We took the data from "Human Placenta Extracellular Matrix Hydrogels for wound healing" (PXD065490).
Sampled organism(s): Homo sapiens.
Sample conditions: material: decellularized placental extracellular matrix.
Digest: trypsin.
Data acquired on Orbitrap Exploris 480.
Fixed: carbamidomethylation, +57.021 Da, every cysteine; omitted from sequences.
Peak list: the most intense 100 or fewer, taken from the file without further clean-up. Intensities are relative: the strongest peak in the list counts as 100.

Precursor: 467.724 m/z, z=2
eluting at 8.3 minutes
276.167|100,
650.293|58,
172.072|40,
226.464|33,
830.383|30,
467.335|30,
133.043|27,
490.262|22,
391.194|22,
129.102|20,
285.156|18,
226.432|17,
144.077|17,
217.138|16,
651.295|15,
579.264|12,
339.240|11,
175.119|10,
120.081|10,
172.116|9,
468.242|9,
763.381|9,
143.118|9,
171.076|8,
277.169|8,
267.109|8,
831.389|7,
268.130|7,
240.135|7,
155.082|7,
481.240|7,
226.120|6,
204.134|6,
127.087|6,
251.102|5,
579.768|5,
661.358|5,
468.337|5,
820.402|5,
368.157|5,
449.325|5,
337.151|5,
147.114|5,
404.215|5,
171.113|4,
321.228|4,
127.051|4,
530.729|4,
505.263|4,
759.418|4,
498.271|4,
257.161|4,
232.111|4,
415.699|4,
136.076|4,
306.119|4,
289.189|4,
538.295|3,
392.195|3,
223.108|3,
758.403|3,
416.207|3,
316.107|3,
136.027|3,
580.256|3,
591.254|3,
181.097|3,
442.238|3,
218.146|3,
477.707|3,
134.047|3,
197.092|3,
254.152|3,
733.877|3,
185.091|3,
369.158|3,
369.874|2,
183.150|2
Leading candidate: NGLCVN[Deamidated]TR
ID confidence: high, 99%
Could also be: none found
Modified residues: deamidation on N6; Monoisotopic mass: 933.4338 Da; Intensity explained: 49%; Cleavages seen: 7 of 7; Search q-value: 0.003; From protein: Fibrillin-1 (FBN1, P35555); Observed mass: 933.433 Da
Matched peaks:
276.167,y2
650.293,y5
172.072,b2
133.043,imm C(cam)
490.262,y4
391.194,y3
285.156,b3
144.077,a2
651.295,y5 iso1
175.119,y1
763.381,y6
143.118,GL-CO internal
277.169,y2 iso1
268.130,b3-NH3
820.402,y7
171.113,GL internal
257.161,a3
392.195,y3 iso1
134.047,imm C(cam) iso1